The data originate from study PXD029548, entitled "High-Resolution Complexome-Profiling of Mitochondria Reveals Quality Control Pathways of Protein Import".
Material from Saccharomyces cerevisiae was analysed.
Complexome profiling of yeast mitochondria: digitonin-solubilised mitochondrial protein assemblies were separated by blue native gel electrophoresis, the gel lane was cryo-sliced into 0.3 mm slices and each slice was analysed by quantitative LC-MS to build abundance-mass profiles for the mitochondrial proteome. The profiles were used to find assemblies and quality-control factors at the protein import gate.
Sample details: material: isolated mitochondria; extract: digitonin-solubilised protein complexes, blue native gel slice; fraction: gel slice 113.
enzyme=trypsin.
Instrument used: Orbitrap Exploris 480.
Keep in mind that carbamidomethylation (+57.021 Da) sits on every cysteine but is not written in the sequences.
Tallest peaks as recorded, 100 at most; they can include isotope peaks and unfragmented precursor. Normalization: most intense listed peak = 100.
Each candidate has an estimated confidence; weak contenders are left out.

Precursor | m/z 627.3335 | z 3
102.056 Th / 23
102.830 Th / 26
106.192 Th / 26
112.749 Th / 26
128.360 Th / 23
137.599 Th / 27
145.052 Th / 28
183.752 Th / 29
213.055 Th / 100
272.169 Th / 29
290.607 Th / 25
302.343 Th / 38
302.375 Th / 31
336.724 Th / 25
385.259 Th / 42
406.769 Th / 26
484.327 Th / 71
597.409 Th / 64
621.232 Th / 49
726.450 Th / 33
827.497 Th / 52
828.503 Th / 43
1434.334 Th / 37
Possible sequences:
* EM(ox)SQFLSTLTEIVLPR (confidence 0.90)
Molecular formula: C83H138N20O27S | Theoretical neutral mass: 1878.9761 Da | Protein's organism: Saccharomyces cerevisiae
Peak annotations: [(272.169, "y2"), (385.259, "y3"), (484.327, "y4"), (597.409, "y5"), (726.450, "y6"), (827.497, "y7"), (621.232, "b5-H2O"), (102.056, "a1"), (828.503, "y7 isotope")]